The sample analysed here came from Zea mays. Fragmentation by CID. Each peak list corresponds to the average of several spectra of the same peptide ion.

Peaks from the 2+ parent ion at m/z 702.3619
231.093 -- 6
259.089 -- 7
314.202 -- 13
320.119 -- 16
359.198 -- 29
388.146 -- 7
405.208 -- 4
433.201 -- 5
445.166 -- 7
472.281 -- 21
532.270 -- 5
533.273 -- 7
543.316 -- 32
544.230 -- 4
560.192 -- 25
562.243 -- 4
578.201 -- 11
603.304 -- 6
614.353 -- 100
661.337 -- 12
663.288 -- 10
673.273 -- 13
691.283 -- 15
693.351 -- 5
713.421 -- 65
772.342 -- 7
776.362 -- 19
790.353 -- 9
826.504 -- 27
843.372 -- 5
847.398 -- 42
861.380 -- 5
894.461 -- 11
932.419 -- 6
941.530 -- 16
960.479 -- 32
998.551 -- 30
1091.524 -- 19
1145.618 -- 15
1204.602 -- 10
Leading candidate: EEFGDLVAALPSR
Confidence in the match: 0.99
Chemical formula: C62H98N16O21; Explained intensity: 72%
Peak annotations: y3 at 359.198, y4 at 472.281, y5 at 543.316, y6 at 614.353, y7 at 713.421, y8 at 826.504, y9 at 941.530, y10 at 998.551, y11 at 1145.618, b2 at 259.089, b5 at 578.201, b6 at 691.283, b7 at 790.353, b8 at 861.380, b9 at 932.419, b3-18 at 388.146, b4-18 at 445.166, b5-18 at 560.192, b6-18 at 673.273, b7-18 at 772.342, b8-18 at 843.372, a2 at 231.093, a6 at 663.288, precursor-18^2 at 693.351, internal-FGD at 320.119, internal-FGDL at 433.201